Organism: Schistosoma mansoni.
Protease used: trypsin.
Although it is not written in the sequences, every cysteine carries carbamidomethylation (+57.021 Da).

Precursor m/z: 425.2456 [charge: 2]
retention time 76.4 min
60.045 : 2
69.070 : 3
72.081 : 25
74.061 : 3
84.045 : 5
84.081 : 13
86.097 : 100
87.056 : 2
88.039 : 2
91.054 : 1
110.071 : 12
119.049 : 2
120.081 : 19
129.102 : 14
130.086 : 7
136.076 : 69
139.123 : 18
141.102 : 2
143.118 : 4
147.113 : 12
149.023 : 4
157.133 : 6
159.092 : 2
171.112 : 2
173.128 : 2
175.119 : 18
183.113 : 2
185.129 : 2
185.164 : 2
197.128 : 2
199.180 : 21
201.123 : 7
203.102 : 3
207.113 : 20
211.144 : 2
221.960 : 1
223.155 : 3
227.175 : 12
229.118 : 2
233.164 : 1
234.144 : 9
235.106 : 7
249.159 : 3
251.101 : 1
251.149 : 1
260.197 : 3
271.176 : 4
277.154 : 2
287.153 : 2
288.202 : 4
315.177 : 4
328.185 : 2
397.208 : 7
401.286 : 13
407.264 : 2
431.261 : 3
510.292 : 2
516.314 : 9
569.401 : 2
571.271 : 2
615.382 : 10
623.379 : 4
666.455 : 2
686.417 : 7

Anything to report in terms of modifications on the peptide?
None to report.

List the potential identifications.
YAVDLLR
How sure: 0.99
Alternative assignments: none

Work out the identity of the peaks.
86.097 -> immonium L/I, 136.076 -> immonium Y, 72.081 -> immonium V, 199.180 -> internal LL-CO, 207.113 -> a2, 175.119 -> y1, 401.286 -> y3, 227.175 -> internal LL, 615.382 -> y5, 516.314 -> y4, 686.417 -> y6, 201.123 -> internal DL-CO, 235.106 -> b2, 271.176 -> y2-NH3, 143.118 -> internal AV-CO, 288.202 -> y2, 171.112 -> internal AV, 328.185 -> internal VDL, 229.118 -> internal DL, 88.039 -> immonium D